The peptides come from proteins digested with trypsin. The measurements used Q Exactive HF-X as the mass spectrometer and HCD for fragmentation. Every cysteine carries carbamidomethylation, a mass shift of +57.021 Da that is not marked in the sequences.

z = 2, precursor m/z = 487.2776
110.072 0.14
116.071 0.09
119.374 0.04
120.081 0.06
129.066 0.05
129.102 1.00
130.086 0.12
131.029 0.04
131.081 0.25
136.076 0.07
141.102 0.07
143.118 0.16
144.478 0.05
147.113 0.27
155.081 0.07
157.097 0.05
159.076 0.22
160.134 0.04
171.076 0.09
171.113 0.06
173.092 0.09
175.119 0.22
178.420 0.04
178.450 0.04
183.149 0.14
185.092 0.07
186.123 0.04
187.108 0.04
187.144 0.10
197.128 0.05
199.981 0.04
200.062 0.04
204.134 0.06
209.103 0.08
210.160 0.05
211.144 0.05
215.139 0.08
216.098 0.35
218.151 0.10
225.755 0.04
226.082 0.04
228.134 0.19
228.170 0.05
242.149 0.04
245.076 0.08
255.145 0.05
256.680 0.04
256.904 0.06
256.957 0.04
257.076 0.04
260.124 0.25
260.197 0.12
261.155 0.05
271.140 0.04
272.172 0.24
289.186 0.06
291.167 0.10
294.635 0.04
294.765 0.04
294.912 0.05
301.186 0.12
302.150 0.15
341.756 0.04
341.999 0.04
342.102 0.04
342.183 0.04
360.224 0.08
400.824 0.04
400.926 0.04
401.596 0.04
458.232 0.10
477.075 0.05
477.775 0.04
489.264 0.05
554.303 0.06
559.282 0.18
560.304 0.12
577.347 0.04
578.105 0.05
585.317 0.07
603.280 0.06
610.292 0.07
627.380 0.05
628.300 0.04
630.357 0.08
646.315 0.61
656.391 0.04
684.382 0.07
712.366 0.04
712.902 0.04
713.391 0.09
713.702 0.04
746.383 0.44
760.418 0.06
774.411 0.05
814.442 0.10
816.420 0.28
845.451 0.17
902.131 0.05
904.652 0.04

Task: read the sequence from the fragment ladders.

The precursor ion (m/z 487.2776, charge 2+) has a neutral mass of 972.541 Da.

y ions, from the C-terminus, starting at water plus a proton (19.018):
y1 147.113: +128.095 = K
y2 218.151: +71.038 = A
y3 289.186: +71.035 = A
y4 360.224: +71.038 = A
y5 489.264: +129.040 = E
y6 560.304: +71.040 = A
y7 746.383: +186.079 = W
y8 845.451: +99.068 = V
Last y -> MH+ (whole peptide): 128.10 = K

The assignment is KVWAEAAAK, and calculation gives its mass as 972.539 Da.

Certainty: 0.99
Fragment ions:
y1-H2O: 129.102
y7: 746.383
y1: 147.113
y8: 845.451
y6: 560.304
y1-NH3: 130.086
y2: 218.151
y4: 360.224
y3: 289.186
b2: 228.170
y5: 489.264
b2-NH3: 211.144
b2-H2O: 210.160
Further peaks fit a co-eluting peptide: SAGLSTGEPR, charge 2, m/z 487.75; its peaks: b2 159.076, y1 175.119, b3 216.098, y2 272.172, y4 458.232, y5 559.282, y6 646.315, y8 816.420